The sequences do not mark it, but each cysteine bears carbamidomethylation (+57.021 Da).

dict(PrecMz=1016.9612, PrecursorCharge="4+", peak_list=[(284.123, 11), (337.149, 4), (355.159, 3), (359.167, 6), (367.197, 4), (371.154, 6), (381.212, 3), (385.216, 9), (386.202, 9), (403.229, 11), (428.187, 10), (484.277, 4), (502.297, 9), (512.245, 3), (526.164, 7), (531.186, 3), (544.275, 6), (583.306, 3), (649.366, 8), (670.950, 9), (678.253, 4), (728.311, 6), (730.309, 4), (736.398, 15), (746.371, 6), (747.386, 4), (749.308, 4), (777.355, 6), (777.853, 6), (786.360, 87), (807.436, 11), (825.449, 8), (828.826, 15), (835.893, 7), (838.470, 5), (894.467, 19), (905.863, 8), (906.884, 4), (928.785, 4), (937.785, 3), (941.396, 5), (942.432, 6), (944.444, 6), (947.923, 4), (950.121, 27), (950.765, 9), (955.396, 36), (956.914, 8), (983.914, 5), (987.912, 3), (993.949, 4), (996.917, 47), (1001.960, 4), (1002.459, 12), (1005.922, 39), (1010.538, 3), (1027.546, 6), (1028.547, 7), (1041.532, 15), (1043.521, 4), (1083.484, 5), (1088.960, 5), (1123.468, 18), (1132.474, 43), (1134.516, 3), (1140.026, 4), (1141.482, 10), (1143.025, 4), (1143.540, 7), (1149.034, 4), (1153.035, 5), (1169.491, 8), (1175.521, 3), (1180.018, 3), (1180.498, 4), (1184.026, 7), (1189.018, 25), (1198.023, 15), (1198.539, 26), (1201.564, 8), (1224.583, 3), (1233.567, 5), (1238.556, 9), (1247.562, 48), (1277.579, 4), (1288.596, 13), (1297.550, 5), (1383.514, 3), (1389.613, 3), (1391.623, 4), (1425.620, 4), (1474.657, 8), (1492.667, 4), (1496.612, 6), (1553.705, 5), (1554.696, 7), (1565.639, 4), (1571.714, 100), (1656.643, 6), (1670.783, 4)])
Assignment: SRDS(ph)PTGSSGSFHLCPGVTPSSIVPGESCFSASFVQQK [likely, 75%] or S(ph)RDSPTGSSGSFHLCPGVTPSSIVPGESCFSASFVQQK [unlikely, 10%] or SRDSPTGSSGS(ph)FHLCPGVTPSSIVPGESCFSASFVQQK [unlikely, 5%]
Source protein: Serine/arginine repetitive matrix protein 2 (Srrm2, Q8BTI8)
Observed mass: 4063.816 Da
Matched peaks (best match): 284.12 internal PGE; 359.17 b3; 371.15 internal PGES; 385.22 y3-H2O; 386.20 y3-NH3; 403.23 y3; 428.19 b4-H3PO4; 484.28 internal PSSIV; 502.30 y4; 526.16 b4; 531.19 internal PGESC; 649.37 y5; 670.95 b19³⁺; 678.25 internal PGESCF; 736.40 y6; 777.36 y14-H2O²⁺; 777.85 y14-NH3²⁺; 786.36 y14²⁺; 807.44 y7; 828.83 b15²⁺; 835.89 y15²⁺; 894.47 y8; 905.86 b17²⁺; 955.40 b18²⁺; 996.92 b19-H2O²⁺; 1005.92 b19²⁺; 1041.53 y9; 1088.96 b21-H2O²⁺; 1132.47 b22-H2O²⁺; 1141.48 b22²⁺; 1149.03 b23-H3PO4²⁺; 1189.02 b23-H2O²⁺; 1198.02 b23²⁺; 1198.54 b23²⁺ 13C; 1201.56 y10; 1238.56 b24-H2O²⁺; 1247.56 b24²⁺; 1288.60 y11; 1474.66 y13; 1496.61 b14; 1553.71 y14-H2O; 1554.70 y14-NH3; 1571.71 y14; 1656.64 b15; 1670.78 y15

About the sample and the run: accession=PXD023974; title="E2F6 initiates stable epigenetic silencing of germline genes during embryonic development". Origin (species): Mus musculus. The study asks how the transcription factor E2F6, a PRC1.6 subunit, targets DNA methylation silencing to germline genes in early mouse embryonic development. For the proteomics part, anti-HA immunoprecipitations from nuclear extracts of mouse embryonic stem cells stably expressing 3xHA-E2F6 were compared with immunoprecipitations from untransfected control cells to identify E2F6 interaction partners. Recorded for this sample: strain: E14TG2a embryonic stem cells; material: nuclear extract; genotype: 3xHA-E2F6 expressing; treatment: anti-HA immunoprecipitation. Which instrument? Q Exactive Plus.